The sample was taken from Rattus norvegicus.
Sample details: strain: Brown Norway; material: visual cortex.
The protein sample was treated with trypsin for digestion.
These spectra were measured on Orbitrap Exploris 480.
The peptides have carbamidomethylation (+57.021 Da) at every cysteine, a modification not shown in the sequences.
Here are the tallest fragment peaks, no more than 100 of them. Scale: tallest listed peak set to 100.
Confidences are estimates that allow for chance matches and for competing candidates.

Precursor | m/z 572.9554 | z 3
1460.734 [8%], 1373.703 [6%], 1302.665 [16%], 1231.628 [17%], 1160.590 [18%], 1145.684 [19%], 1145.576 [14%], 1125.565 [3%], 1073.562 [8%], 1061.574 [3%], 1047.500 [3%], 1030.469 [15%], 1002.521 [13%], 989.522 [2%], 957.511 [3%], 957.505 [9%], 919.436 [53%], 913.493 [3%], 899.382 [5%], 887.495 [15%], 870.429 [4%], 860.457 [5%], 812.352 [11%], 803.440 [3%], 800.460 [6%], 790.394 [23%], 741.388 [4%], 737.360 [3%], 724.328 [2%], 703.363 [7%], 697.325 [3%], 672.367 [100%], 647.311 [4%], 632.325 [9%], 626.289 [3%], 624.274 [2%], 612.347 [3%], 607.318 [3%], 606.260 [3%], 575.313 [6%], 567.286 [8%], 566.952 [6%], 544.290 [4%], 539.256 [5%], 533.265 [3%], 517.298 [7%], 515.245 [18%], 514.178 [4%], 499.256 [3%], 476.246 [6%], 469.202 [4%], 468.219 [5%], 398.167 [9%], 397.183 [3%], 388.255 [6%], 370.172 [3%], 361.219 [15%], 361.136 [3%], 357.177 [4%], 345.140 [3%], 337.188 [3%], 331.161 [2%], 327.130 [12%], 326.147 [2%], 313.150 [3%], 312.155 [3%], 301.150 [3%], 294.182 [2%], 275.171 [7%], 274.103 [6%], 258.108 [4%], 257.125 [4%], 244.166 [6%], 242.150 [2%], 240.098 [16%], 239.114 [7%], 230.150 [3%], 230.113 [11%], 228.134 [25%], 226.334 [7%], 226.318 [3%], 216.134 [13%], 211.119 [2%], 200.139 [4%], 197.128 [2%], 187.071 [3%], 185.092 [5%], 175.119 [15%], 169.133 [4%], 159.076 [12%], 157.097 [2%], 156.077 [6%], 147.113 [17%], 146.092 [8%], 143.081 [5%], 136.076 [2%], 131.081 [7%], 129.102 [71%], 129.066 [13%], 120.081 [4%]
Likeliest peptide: QQSAAASADSKPVDVSR
P(correct): 99%
Competing matches: none close
Modifications: none
Calculated monoisotopic mass: 1715.8438 Da
Mass error: +0.3 ppm
Intensity explained: 49%
Bonds covered: 14 of 16
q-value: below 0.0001
Taxon: Rattus norvegicus
Stretches of unproven order: V15-S16
Assignments:
131.081  internal SA-CO
143.081  internal AA
159.076  internal SA
169.133  internal PV-CO
175.119  y1
187.071  internal AD
197.128  internal PV
216.134  internal SK
230.113  y4-NH3 2+
239.114  b2-H2O
240.098  b2-NH3
257.125  b2
274.103  internal SAD
301.150  internal SAAA
312.155  internal PVD
313.150  internal DSK-H2O
326.147  b3-H2O
327.130  b3-NH3
331.161  internal DSK
345.140  internal ASAD
361.136  internal SADS
361.219  y3
397.183  b4-H2O
398.167  b4-NH3
468.219  b5-H2O
469.202  b5-NH3
476.246  y4
539.256  b6-H2O
566.952  precursor-H2O 3+
567.286  precursor-NH3 3+
575.313  y5
607.318  y12-H2O 2+
626.289  b7-H2O
672.367  y6
697.325  b8-H2O
800.460  y7
812.352  b9-H2O
887.495  y8
899.382  b10-H2O
1002.521  y9
1073.562  y10
1160.590  y11
1231.628  y12
1302.665  y13
1373.703  y14
1460.734  y15